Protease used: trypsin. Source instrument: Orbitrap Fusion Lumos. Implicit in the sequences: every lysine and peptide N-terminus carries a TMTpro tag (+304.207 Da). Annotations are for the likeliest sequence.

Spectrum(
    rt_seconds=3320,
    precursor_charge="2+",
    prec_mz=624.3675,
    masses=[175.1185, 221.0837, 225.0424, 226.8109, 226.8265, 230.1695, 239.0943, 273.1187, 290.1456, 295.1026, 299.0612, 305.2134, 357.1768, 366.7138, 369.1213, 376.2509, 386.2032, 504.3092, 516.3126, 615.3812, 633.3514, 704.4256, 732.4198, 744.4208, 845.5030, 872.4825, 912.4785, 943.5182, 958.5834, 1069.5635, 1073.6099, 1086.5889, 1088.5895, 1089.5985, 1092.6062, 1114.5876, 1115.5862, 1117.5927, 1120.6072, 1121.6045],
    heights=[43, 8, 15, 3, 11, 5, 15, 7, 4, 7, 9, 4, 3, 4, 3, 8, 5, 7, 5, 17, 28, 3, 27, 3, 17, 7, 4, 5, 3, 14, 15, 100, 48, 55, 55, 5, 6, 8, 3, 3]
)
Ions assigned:
175.1185: y1+ +R
290.1456: y2+ +D
516.3126: y4+ +LL
615.3812: y5+ +V
744.4208: y6+ +E
872.4825: y7+ +Q
376.2509: b1+ +A
504.3092: b2+ +Q
633.3514: b3+ +E
732.4198: b4+ +V
845.5030: b5+ +L
958.5834: b6+ +L
1073.6099: b7+ +D
273.1187: y2-NH3+
386.2032: y3-NH3+
704.4256: a4+
357.1768: int QEV
305.2134: whole tag
Rank 1: AQEVLLDR (0.99)
Monoisotopic mass: 1246.7206 Da; Backbone bonds with an ion: 7 of 7; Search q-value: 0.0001